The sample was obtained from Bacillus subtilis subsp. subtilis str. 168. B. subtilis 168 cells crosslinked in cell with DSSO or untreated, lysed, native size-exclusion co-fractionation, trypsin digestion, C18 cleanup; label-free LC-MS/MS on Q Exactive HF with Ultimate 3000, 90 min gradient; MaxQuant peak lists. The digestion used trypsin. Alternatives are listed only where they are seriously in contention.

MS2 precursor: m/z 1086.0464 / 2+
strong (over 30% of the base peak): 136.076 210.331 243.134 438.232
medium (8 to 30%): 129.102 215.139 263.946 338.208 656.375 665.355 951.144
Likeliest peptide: ELLSTYQNSEDLINIGAYK (tentative, 60%)
Matched peaks: 129.102 y1-H2O; 136.076 immonium Y; 215.139 a2; 243.134 b2; 338.208 b3-H2O; 438.232 y4; 665.355 y6